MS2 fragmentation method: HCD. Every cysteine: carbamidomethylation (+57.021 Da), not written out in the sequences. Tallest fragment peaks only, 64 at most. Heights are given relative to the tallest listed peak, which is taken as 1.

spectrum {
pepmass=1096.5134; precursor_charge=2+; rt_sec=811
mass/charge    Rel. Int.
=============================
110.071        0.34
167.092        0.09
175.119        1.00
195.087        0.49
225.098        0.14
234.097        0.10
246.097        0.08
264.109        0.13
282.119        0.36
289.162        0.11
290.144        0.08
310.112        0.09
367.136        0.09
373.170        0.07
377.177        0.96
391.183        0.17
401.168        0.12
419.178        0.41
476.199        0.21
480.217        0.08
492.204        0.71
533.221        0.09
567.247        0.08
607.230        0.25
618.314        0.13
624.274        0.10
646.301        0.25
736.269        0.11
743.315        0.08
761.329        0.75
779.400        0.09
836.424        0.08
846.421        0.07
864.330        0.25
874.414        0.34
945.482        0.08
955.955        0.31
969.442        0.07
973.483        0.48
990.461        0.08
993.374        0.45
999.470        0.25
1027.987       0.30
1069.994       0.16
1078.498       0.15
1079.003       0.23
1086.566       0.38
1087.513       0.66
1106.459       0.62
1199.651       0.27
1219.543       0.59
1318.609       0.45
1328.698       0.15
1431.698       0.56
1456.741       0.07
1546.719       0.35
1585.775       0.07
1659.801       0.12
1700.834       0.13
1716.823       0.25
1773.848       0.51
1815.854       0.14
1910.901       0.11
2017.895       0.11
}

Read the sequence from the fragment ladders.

The neutral mass calculated from the precursor m/z 1096.5134 and charge 2+ is 2191.012 Da.

y ions: C-terminus first, starting mass water plus a proton (19.018):
y1 175.119: +156.101 = R
y2 290.144: +115.025 = D
y3 377.177: +87.033 = S
y4 492.204: +115.027 = D
y5 607.230: +115.026 = D
y6 736.269: +129.039 = E
y7 864.330: +128.061 = Q
y8 993.374: +129.044 = E
y9 1106.459: +113.085 = L/I
y10 1219.543: +113.084 = L/I
y11 1318.609: +99.066 = V
y12 1431.698: +113.089 = L/I
y13 1546.719: +115.021 = D
y14 1659.801: +113.082 = L/I
y15 1716.823: +57.022 = G
y16 1773.848: +57.025 = G
y17 1910.901: +137.053 = H
Step from the final y ion to the whole peptide (MH+): 281.12 = an unresolved gap

b-ion series, N-terminus onward, starting at 1.007 (a proton):
b2 195.087: +194.080 = a gap that fits G + H (order open)
b3 282.119: +87.032 = S
b4 419.178: +137.059 = H
b5 476.199: +57.021 = G
b6 533.221: +57.022 = G
b7 646.301: +113.080 = L/I
b8 761.329: +115.028 = D
b9 874.414: +113.085 = L/I
b10 973.483: +99.069 = V
b11 1086.566: +113.083 = L/I
b12 1199.651: +113.085 = L/I
b13 1328.698: +129.047 = E
b14 1456.741: +128.043 = Q
b 1815.854: +359.113 = an unresolved gap
b 2017.895: +202.041 = a gap that fits D + S (order open)
Whole peptide (MH+, less water) minus the last b ion: 156.11 = R

What the steps support is [gap 194.080]SHGGLDLVLLEQEDDSDR; they leave the rest open. Each L may be isoleucine.

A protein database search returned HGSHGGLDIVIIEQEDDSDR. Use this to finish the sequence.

HG accounts for the 194.080 gap (calc. 194.080).
Total: 2191.014 Da calculated, 2191.012 Da from the precursor.

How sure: confident
Labelled peaks: imm(H) at 110.07; a2+ at 167.09; y1+ at 175.12; b2+ at 195.09; internal SH at 225.10; b3-H2O+ at 264.11; b3+ at 282.12; y2+ at 290.14; y3+ at 377.18; a4+ at 391.18; b4-H2O+ at 401.17; b4+ at 419.18; b5+ at 476.20; y4+ at 492.20; b6+ at 533.22; y5+ at 607.23; a7+ at 618.31; b7+ at 646.30; y6+ at 736.27; b8-H2O+ at 743.32; b8+ at 761.33; a9+ at 846.42; y7+ at 864.33; b9+ at 874.41; a10+ at 945.48; y17++ at 955.96; b10+ at 973.48; y18-H2O++ at 990.46; y8+ at 993.37; y18++ at 999.47; y19++ at 1027.99; b11+ at 1086.57; precursor-H2O++ at 1087.51; y9+ at 1106.46; b12+ at 1199.65; y10+ at 1219.54; y11+ at 1318.61; b13+ at 1328.70; y12+ at 1431.70; b14+ at 1456.74; y13+ at 1546.72; y14+ at 1659.80; b16+ at 1700.83; y15+ at 1716.82; y16+ at 1773.85; b17+ at 1815.85; y17+ at 1910.90; b19+ at 2017.90